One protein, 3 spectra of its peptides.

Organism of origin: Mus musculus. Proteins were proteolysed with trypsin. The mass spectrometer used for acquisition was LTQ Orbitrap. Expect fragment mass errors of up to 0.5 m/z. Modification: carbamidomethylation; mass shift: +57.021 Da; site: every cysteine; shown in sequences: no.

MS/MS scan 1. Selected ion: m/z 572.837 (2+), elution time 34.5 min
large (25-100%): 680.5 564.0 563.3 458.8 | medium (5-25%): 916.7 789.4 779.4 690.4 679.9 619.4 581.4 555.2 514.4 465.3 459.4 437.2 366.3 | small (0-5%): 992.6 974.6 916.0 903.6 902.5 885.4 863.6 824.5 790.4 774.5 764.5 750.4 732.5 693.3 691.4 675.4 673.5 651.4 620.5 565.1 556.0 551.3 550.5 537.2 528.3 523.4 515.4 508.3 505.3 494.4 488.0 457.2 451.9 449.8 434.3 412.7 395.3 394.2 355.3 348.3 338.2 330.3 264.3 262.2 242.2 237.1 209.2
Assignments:
  395.3 y3 +LEK[+6.0201]
  494.4 y4 +V
  581.4 y5 +S
  680.5 y6 +V
  779.4 y7 +V
  916.7 y8 +H
  458.8 y8^2
  523.4 y9^2 +E
  366.3 b3 +VEH
  465.3 b4 +V
  863.6 b8
  992.6 b9 +E
  348.3 b3-H2O
  732.5 b7-H2O
  564.0 precursor-H2O^2
Interpretation: VEHVVSVLEK[+6.0201], 0.99

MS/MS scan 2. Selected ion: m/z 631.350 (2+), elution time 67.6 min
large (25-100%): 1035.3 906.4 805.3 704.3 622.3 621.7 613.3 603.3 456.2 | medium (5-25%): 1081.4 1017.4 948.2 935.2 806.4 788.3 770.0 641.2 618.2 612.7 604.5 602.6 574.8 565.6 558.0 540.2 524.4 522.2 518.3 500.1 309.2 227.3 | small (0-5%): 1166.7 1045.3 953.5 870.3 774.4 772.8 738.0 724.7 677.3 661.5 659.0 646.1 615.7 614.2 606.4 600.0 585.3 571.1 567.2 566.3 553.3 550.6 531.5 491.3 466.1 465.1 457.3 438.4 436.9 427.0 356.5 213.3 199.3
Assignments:
  309.2 y2 +QR[+6.0201]
  456.2 y3 +F
  603.3 y4 +F
  704.3 y5 +T
  805.3 y6 +T
  906.4 y7 +T
  1035.3 y8 +E
  518.3 y8^2
  574.8 y9^2 +L
  227.3 b2 +IL
  558.0 b5 +ETT
  953.5 b8 +TFF
  1081.4 b9 +Q
  585.3 y4-H2O
  1017.4 y8-H2O
  540.2 b5-H2O
  641.2 b6-H2O
  622.3 precursor-H2O^2
  604.5 y4 iso1
Interpretation: ILETTTFFQR[+6.0201], 0.99

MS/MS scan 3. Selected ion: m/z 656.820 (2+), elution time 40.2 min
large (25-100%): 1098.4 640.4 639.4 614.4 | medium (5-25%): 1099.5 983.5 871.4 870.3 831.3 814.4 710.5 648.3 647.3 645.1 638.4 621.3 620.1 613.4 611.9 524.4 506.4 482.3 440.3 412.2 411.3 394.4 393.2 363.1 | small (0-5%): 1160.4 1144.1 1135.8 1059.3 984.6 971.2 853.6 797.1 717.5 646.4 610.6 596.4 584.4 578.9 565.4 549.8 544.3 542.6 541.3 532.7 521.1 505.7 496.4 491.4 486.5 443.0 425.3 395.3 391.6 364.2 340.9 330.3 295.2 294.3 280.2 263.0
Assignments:
  482.3 y4
  870.3 y7 +CNN
  983.5 y8 +L
  1098.4 y9 +D
  330.3 b3 +TID
  831.3 b7
  1059.3 b9 +PM
  1160.4 b10 +T
  425.3 b4-H2O
  814.4 b7-NH3
  871.4 y7 iso1
  984.6 y8 iso1
  1099.5 y9 iso1
Interpretation: TIDLCNNPMTK[+6.0201], 0.99

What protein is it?
UDP-glucose:glycoprotein glucosyltransferase 1 (Uggt1, Q6P5E4).